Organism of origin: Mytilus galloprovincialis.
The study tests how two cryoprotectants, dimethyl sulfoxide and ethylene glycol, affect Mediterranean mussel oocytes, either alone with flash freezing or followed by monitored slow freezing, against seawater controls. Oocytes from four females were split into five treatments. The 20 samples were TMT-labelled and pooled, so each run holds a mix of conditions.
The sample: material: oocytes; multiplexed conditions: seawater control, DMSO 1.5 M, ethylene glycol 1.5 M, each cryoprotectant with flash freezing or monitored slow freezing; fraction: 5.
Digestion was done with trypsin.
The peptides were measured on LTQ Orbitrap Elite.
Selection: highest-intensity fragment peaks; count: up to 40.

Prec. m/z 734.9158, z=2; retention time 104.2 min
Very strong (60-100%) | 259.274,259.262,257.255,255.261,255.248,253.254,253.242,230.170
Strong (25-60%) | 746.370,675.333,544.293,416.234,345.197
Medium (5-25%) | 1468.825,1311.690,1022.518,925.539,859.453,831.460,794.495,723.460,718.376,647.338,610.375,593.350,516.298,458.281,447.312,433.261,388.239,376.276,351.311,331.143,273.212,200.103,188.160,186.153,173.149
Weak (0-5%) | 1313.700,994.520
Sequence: [TMT6plex]-DAQMALYAK[TMT6plex]
How sure: 0.99
Mods: a TMT 6/10/11-plex tag on the N-terminus and a TMT 6/10/11-plex tag on K9 | Formula: C60[13C]8H111N13[15N]2O18S | Matched intensity: 44% | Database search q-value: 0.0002 | Residues whose order the peaks leave open: none
Annotation: y1 at 376.276, y2 at 447.312, y3 at 610.375, y4 at 723.460, y5 at 794.495, y6 at 925.539, b1 at 345.197, b2 at 416.234, b3 at 544.293, b4 at 675.333, b5 at 746.370, b6 at 859.453, b7 at 1022.518, y3-NH3 at 593.350, a2 at 388.239, a3 at 516.298, a4 at 647.338, a5 at 718.376, a6 at 831.460, a7 at 994.520, precursor at 1468.825, internal-AQM at 331.143, tag ion at 230.170